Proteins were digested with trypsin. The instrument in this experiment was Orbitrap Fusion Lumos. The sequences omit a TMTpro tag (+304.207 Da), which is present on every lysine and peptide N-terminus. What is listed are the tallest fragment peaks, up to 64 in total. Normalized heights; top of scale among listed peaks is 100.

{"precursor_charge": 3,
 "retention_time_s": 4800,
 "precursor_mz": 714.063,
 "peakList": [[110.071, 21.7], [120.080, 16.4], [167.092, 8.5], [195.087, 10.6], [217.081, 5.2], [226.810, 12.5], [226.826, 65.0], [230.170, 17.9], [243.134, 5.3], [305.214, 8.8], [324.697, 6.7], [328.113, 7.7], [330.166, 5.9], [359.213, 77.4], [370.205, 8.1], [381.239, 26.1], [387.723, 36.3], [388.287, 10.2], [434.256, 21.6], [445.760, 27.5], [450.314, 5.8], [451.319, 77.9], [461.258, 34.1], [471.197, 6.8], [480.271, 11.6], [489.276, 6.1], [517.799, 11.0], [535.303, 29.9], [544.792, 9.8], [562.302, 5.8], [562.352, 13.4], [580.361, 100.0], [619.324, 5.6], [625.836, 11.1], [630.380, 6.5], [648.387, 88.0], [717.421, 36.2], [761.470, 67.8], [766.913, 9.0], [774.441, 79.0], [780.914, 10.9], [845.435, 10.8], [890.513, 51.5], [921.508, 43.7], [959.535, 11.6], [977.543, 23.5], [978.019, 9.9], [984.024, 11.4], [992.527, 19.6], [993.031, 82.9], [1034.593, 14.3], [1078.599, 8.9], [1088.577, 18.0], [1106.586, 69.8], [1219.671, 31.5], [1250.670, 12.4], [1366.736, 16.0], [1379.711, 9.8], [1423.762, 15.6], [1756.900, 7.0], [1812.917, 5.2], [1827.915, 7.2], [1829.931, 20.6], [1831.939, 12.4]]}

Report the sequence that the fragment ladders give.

A precursor at m/z 714.063 with charge 3+ means a neutral mass of 2139.167 Da.

y series read C-terminus first; origin at water plus a proton (19.018):
y1 451.319: +432.301 = K(+304.21)
y2 580.361: +129.042 = E
y3 717.421: +137.060 = H
y4 774.441: +57.020 = G
y5 921.508: +147.067 = F
y6 1034.593: +113.085 = L/I
y8 1250.670: +216.077 = a gap that fits C + L/I, or D + T, or E + S (order open)
y9 1379.711: +129.041 = E
MH+ exceeds the last y ion by 760.46, corresponding to a gap, left open

b ladder, starting at 1.007 for a proton, read from the N-terminus:
b1 434.256: +433.249 = E with the terminal +304.21
b2 535.303: +101.047 = T
b3 648.387: +113.084 = L/I
b4 761.470: +113.083 = L/I
b5 890.513: +129.043 = E
b6 977.543: +87.030 = S
b7 1106.586: +129.043 = E
b8 1219.671: +113.085 = L/I
b9 1366.736: +147.065 = F
b10 1423.762: +57.026 = G
Taking water and the last b ion from MH+ leaves 698.40 = a gap, left open

The sequence assigned to this spectrum is ETLLESELFGHEK, and its computed mass is 2139.171 Da. Note that the steps do not separate L from I.

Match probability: 0.99
Identified fragments: {"y2": 580.36, "b3": 648.39, "y4": 774.44, "y1": 451.32, "y3^2": 359.21, "b7": 1106.59, "b4": 761.47, "b5": 890.51, "y5": 921.51, "y4^2": 387.72, "y3": 717.42, "y5^2": 461.26, "b8": 1219.67, "b2": 535.30, "b6": 977.54, "imm(H)": 110.07, "b1": 434.26, "b7-H2O": 1088.58, "imm(F)": 120.08, "b9": 1366.74, "b10": 1423.76, "y6": 1034.59, "y2-H2O": 562.35, "y8": 1250.67, "b6-H2O": 959.54, "y8^2": 625.84, "y6^2": 517.80, "b11^2": 780.91, "b12^2": 845.44, "int. GH": 195.09, "y9": 1379.71, "a7": 1078.60, "intact tag": 305.21, "int. GH-CO": 167.09, "int. FGHE": 471.20, "b3-H2O": 630.38, "int. LES": 330.17, "int. LE": 243.13, "int. ES": 217.08}